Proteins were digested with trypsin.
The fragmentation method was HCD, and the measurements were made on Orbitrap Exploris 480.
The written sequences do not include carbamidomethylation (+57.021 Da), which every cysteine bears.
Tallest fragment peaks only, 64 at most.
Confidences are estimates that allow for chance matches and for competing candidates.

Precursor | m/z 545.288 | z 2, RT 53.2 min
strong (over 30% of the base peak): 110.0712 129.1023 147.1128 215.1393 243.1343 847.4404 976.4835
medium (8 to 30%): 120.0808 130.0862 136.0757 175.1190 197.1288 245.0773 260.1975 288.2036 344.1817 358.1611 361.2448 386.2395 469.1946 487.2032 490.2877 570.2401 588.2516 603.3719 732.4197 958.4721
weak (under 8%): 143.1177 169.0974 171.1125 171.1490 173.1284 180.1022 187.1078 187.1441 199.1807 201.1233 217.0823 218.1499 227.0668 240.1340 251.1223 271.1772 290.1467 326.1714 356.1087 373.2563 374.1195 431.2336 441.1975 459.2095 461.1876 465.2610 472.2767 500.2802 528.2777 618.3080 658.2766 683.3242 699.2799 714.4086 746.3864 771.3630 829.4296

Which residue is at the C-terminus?
Lysine, K.

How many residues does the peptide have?
9 residues in total.

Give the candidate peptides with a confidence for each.
#1 LEDELETLK, probability 99%

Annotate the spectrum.
215.1393 is a2 | 847.4404 is y7 | 976.4835 is y8 | 243.1343 is b2 | 129.1023 is y1-18 | 147.1128 is y1 | 361.2448 is y3 | 603.3719 is y5 | 490.2877 is y4 | 245.0773 is int(ED) | 358.1611 is b3 | 958.4721 is y8-18 | 732.4197 is y6 | 130.0862 is y1-17 | 487.2032 is b4 | 260.1975 is y2 | 344.1817 is int(LET) | 469.1946 is b4-18 | 472.2767 is y4-18 | 374.1195 is int(EDE) | 326.1714 is int(LET-18) | 227.0668 is int(ED-18) | 714.4086 is y6-18 | 829.4296 is y7-18 | 459.2095 is a4 | 356.1087 is int(EDE-18) | 217.0823 is int(ED-28)

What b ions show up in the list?
b2, b3 and b4.

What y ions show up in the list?
y1, y2, y3, y4, y5, y6, y7 and y8.

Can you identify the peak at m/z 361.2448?
Identity of m/z 361.2448: y3 - the last 3 residues (TLK), charge 1+.